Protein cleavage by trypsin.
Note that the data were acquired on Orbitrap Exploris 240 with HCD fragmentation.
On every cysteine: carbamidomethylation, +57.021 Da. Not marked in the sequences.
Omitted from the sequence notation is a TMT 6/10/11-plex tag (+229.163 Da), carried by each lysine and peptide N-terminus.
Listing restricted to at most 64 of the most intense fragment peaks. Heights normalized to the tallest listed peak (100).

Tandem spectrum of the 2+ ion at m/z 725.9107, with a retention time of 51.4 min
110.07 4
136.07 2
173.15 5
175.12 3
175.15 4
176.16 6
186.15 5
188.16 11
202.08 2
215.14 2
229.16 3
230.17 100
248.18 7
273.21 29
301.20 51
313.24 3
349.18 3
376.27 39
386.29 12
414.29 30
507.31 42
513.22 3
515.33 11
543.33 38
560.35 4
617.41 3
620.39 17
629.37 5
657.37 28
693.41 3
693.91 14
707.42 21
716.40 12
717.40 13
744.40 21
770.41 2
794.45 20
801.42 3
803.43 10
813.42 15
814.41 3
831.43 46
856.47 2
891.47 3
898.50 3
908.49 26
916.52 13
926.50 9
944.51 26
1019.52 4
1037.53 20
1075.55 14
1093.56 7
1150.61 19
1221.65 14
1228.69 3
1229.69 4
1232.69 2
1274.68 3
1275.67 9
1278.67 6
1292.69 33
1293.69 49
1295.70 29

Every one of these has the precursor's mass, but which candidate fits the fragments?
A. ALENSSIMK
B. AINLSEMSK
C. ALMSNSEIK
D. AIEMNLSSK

A, ALENSSIMK.

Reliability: near certain, 99%
Assigned peaks: int(NS) at 202.08, whole tag at 230.17, a1 at 273.21, b1 at 301.20, y1 at 376.27, a2 at 386.29, b2 at 414.29, y2 at 507.31, a3 at 515.33, b3 at 543.33, y3 at 620.39, a4 at 629.37, b4 at 657.37, y4 at 707.42, a5 at 716.40, prec-NH3^2 at 717.40, b5 at 744.40, y5 at 794.45, a6 at 803.43, b6-H2O at 813.42, b6-NH3 at 814.41, b6 at 831.43, y6-NH3 at 891.47, y6 at 908.49, a7 at 916.52, b7-H2O at 926.50, b7 at 944.51, y7-H2O at 1019.52, y7 at 1037.53, b8 at 1075.55, y8 at 1150.61